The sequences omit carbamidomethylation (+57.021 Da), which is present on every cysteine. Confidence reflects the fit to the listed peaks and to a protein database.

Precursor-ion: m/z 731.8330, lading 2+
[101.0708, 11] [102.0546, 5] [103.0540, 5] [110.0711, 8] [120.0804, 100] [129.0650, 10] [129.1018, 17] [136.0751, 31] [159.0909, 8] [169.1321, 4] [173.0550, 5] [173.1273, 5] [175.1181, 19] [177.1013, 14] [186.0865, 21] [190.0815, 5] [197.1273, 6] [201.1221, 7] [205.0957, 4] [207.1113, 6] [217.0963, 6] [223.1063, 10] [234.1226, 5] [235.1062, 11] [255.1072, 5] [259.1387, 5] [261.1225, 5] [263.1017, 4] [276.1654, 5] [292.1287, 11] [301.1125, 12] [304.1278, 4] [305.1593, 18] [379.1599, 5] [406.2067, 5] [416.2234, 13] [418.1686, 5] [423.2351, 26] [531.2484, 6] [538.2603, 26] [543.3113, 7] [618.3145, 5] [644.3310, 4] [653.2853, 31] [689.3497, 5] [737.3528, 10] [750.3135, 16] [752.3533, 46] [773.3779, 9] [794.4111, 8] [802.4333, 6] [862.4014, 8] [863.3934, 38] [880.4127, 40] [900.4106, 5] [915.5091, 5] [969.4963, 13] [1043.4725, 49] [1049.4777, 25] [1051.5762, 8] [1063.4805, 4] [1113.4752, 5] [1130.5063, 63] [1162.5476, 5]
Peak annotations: [(175.1181, "y_1"), (276.1654, "y_2"), (423.2351, "y_3"), (538.2603, "y_4"), (653.2853, "y_5"), (752.3533, "y_6"), (880.4127, "y_7"), (1043.4725, "y_8"), (1130.5063, "y_9"), (129.0650, "b_2"), (186.0865, "b_3"), (259.1387, "y_2-NH3"), (406.2067, "y_3-NH3"), (862.4014, "y_7-H2O"), (863.3934, "y_7-NH3"), (1113.4752, "y_9-NH3"), (101.0708, "a_2"), (177.1013, "GF-CO internal"), (205.0957, "GF internal"), (207.1113, "FS-CO internal"), (217.0963, "FS-H2O internal"), (235.1062, "FS internal"), (263.1017, "DF internal"), (292.1287, "YQ internal"), (379.1599, "SYQ internal"), (120.0804, "immonium F"), (136.0751, "immonium Y")]
Suggested sequence: AGGFSYQVDDFTR
Certainty: 0.99
Next best: none found
Molecular formula: C65H91N17O22
Error: -0.7 ppm
Intensity explained: 67%
From protein: TROVE2 (MEDL_36959, A0A8S3ST50)
Residues: 28-40
Protein's organism: Mytilus edulis

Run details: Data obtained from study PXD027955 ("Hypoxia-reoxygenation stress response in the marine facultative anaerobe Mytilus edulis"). Species of origin: Mytilus edulis. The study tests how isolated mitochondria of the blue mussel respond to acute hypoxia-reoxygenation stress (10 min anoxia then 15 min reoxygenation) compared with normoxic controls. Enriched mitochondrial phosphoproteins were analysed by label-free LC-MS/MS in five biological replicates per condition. Recorded for this sample: material: digestive gland mitochondria; extract: phosphoprotein enrichment; treatment: normoxic control. Digestion protease: trypsin. Acquired on Q Exactive.